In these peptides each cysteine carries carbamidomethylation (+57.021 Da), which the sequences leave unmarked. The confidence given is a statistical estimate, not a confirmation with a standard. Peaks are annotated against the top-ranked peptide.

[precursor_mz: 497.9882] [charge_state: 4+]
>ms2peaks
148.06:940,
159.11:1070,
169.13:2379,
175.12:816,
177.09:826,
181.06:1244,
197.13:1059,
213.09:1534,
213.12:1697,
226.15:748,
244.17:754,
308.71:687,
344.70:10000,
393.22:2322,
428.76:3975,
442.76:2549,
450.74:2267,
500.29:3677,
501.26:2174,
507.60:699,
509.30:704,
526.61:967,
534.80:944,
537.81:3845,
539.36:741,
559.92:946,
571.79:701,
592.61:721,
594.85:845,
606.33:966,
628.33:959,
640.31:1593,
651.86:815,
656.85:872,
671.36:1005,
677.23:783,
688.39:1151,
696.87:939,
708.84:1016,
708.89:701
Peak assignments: 197.13 y2-H2O, 500.29 y8 2+, 559.92 b13 3+, 606.33 y10 2+, 656.85 y11 2+, 677.23 b5
Likeliest peptide: NM(+15.99)HYDTPDIRRFDPVP
Conf.: 90%
PTMs: oxidation on M2
Chemical formula: C87H129N25O27S
Calculated mass: 1987.9210 Da
Bond coverage: 4 of 15
From protein: Neuropilin-2 (Nrp2, O35375)
Protein positions: 552-567

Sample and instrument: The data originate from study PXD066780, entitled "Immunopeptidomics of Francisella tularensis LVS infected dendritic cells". Peptides analyzed as is, no protease digest. Spectra from Q Exactive.